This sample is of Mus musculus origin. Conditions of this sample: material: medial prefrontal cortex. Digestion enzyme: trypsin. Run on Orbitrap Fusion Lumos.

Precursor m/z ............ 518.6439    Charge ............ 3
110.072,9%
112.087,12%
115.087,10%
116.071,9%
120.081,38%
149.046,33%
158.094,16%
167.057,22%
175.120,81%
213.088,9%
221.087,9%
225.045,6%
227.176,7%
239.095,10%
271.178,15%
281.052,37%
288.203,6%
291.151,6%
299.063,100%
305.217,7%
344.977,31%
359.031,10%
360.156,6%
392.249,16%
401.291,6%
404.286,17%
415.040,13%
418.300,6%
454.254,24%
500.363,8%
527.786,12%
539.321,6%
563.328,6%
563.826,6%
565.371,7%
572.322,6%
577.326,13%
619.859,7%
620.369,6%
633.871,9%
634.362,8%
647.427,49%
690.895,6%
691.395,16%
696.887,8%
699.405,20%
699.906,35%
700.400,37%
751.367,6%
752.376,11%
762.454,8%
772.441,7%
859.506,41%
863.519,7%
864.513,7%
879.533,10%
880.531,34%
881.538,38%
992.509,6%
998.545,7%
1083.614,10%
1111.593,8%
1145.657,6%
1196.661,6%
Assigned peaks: y1 +R at 175.120; y2 +I at 288.203; y3 +L at 401.291; y4 +V at 500.363; y5 +F at 647.427; y6 +D at 762.454; y7 +P at 859.506; b1 +(tmtpro)-S at 392.249; b2 +F at 539.321; b5^2 +RPD at 454.254; b6^2 +F at 527.786; b7^2 +V at 577.326; b8^2 +L at 633.871; y1-NH3 at 158.094; y2-NH3 at 271.178; y9-NH3 at 1145.657; int(PDF) at 360.156; R-NH3 immonium at 112.087; F immonium at 120.081; tag ion at 305.217
Best candidate: (tmtpro)-SFRPDFVLIR (0.99)
Mods: a TMTpro tag on the N-terminus; Chemical formula: C67[13C]7H117N17[15N]2O17; Monoisotopic mass: 1552.9050 Da; Precursor error: +3.1 ppm; Share of listed intensity explained: 36%; Bonds covered: 9 of 9; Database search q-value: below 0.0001; Protein: Synapsin-2 (Syn2, Q64332); Residues: 178-187; Taxon: Mus musculus; Measured neutral mass: 1552.910 Da; Residues whose order the peaks leave open: none